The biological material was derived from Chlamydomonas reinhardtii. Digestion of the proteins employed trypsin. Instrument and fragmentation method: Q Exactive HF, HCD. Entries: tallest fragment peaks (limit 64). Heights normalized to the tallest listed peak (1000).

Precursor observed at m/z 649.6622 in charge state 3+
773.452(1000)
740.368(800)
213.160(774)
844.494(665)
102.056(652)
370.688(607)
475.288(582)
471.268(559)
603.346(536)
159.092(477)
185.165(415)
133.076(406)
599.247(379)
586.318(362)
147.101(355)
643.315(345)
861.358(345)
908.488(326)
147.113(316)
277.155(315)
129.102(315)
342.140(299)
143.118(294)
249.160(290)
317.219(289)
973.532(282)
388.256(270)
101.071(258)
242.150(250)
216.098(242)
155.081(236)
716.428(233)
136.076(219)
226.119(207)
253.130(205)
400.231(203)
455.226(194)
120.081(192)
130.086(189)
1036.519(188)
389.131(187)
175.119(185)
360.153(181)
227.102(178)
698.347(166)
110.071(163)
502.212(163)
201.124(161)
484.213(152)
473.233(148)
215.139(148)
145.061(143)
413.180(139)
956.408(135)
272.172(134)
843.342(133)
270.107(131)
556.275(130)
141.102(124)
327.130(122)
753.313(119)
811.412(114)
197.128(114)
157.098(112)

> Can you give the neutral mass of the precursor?
Using (m/z − 1.00728) × 3, the mass is 1945.965 Da.

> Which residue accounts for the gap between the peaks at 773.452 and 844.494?
Gap 71.042: alanine (A), residue mass 71.037.

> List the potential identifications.
SGSGALTGDDLEAGLQSAGLK, probability 0.99

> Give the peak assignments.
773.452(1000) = y8
740.368(800) = n/a
213.160(774) = n/a
844.494(665) = y9
102.056(652) = immonium E
370.688(607) = n/a
475.288(582) = y5
471.268(559) = n/a
603.346(536) = y6
159.092(477) = n/a
185.165(415) = n/a
133.076(406) = n/a
599.247(379) = n/a
586.318(362) = y6-NH3
147.101(355) = n/a
643.315(345) = n/a
861.358(345) = b10
908.488(326) = n/a
147.113(316) = y1
277.155(315) = n/a
129.102(315) = y1-H2O
342.140(299) = b5-H2O
143.118(294) = n/a
249.160(290) = n/a
317.219(289) = y3
973.532(282) = y10
388.256(270) = y4
101.071(258) = immonium Q
242.150(250) = int. GAL
216.098(242) = int. SGA
155.081(236) = n/a
716.428(233) = y7
136.076(219) = n/a
226.119(207) = n/a
253.130(205) = n/a
400.231(203) = n/a
455.226(194) = b6-H2O
120.081(192) = n/a
130.086(189) = y1-NH3
1036.519(188) = n/a
389.131(187) = int. TGDD
175.119(185) = n/a
360.153(181) = b5
227.102(178) = n/a
698.347(166) = n/a
110.071(163) = n/a
502.212(163) = n/a
201.124(161) = n/a
484.213(152) = n/a
473.233(148) = b6
215.139(148) = n/a
145.061(143) = b2
413.180(139) = n/a
956.408(135) = n/a
272.172(134) = n/a
843.342(133) = b10-H2O
270.107(131) = n/a
556.275(130) = b7-H2O
141.102(124) = n/a
327.130(122) = n/a
753.313(119) = n/a
811.412(114) = n/a
197.128(114) = n/a
157.098(112) = n/a

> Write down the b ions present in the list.
b2, b5, b6 and b10.

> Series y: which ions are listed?
y1, y3, y4, y5, y6, y7, y8, y9 and y10.

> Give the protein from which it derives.
RIB72 protein (CHLRE_02g091700v5, Q8LKK4), residues 583 to 603.

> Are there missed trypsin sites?
Zero missed sites.